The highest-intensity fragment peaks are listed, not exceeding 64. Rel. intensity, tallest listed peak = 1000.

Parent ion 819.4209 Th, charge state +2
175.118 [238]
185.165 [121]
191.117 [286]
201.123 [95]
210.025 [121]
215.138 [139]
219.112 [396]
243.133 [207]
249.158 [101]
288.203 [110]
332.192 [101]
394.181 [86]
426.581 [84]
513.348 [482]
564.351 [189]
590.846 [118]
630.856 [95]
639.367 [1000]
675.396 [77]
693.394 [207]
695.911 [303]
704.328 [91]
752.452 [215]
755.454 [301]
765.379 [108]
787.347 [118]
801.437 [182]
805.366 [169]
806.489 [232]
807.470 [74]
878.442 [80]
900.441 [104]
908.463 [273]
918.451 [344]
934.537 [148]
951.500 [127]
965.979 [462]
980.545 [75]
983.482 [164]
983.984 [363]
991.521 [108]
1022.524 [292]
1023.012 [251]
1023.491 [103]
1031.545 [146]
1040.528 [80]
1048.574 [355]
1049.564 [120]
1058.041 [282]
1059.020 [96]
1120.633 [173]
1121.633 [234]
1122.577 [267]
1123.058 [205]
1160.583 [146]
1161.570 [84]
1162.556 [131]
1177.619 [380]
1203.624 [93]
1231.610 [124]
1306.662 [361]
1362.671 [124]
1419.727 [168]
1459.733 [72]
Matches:
1. AFLEENQLEYIIR (confidence 90%)
Modified residues: none | Calculated monoisotopic mass: 1636.8461 Da | Mass error: -11.5 ppm | Cleavages seen: 10 of 12 | Measured neutral mass: 1636.827 Da
Fragment annotation: 175.118: y1; 191.117: a2; 219.112: b2; 288.203: y2; 332.192: b3; 564.351: y4; 693.394: y5; 704.328: b6; 806.489: y6; 934.537: y7; 1031.545: y8-17; 1048.574: y8; 1160.583: y9-17; 1177.619: y9; 1306.662: y10; 1419.727: y11

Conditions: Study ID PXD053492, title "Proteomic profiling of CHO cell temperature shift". organism=Cricetulus griseus. The sample: strain: CHO-K1 (monoclonal antibody producing); material: cells; medium: SFM-II; treatment: temperature shift to 31 °C. Enzyme: trypsin. Instrument and fragmentation method: Orbitrap Eclipse, HCD.